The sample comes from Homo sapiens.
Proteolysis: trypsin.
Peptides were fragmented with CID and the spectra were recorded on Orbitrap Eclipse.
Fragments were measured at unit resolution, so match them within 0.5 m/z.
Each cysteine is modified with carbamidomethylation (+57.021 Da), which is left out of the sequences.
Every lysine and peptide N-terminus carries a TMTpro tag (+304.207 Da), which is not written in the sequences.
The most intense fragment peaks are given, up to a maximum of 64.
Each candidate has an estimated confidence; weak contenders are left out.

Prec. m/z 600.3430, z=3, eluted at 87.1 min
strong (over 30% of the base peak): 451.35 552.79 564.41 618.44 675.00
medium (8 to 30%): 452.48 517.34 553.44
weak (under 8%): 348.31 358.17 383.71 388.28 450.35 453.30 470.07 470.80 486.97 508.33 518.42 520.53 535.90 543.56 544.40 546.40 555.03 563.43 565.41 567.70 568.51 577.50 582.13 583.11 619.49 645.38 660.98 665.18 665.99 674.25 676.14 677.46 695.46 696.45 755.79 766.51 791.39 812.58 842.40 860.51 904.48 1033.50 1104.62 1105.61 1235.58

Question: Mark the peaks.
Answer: 451.35 y1 | 564.41 y2 | 695.46 y3 | 766.51 y4 | 904.48 b5 | 1033.50 b6 | 517.34 b6++ | 1104.62 b7 | 552.79 b7++ | 1235.58 b8 | 618.44 b8++ | 675.00 b9++ | 452.48 y1 13C | 565.41 y2 13C | 696.45 y3 13C | 1105.61 b7 13C

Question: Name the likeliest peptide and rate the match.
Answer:
  ELEDLEAMIK | 0.99

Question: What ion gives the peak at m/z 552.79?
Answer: It is b7++ at m/z 552.79: the first 7 residues (ELEDLEA), charge 2+.

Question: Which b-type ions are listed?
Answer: b5, b6, b7, b8 and b9.

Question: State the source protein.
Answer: Isoform 3 of Pre-mRNA-processing factor 40 homolog A (PRPF40A, O75400-3), residues 214 to 223.

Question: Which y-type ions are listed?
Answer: y1, y2, y3 and y4.